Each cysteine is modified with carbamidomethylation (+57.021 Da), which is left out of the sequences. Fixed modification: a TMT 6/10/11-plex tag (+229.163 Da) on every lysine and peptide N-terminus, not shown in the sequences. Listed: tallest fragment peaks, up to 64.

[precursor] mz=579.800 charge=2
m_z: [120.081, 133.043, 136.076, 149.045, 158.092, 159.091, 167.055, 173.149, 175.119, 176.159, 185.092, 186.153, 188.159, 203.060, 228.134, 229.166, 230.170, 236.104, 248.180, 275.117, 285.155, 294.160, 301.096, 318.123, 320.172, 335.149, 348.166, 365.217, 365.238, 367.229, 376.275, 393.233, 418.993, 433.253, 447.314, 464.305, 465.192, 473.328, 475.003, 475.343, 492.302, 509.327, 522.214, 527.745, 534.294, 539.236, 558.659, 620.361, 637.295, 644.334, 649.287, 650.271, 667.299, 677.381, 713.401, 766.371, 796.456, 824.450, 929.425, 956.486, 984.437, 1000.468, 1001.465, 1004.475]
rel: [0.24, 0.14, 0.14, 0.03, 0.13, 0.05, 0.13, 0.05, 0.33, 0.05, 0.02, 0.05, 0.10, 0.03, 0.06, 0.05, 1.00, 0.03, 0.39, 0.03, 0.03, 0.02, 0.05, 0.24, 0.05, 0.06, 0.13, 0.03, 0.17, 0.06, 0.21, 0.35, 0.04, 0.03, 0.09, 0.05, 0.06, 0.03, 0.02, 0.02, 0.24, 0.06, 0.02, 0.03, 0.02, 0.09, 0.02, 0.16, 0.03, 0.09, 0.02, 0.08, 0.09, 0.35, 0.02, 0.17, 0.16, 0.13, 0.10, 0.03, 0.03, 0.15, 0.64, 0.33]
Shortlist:
#1 YVQGFCR (confident)
Mods: only the fixed ones
Monoisotopic mass: 1157.5855 Da
Explained intensity: 56%
Bond coverage: 6 of 6
Precursor neutral mass: 1157.585 Da
Residues whose order the peaks leave open: none
Assignments: y1 +R at 175.119, y2 +C at 335.149, y4 +GF at 539.236, y5 +Q at 667.299, y6 +V at 766.371, b1 +Y at 393.233, b2 +V at 492.302, b3 +Q at 620.361, b4 +G at 677.381, b5 +F at 824.450, y1-NH3 at 158.092, y2-NH3 at 318.123, y3-NH3 at 465.192, y4-NH3 at 522.214, y5-NH3 at 650.271, a1 at 365.238, a2 at 464.305, a5 at 796.456, VQG internal at 285.155, immonium F at 120.081, immonium C(cam) at 133.043, immonium Y at 136.076, tag ion at 230.170

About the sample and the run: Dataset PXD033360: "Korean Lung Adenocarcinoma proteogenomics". Species of origin: Homo sapiens. Conditions of this sample: material: lung tissue; clinical group: never-smoker lung adenocarcinoma without EGFR or ALK alteration; extract: tryptic peptides, high-pH reversed-phase fraction, global proteome; fraction: 3. Digestion was done with trypsin. Note that the data were acquired on Q Exactive with HCD fragmentation.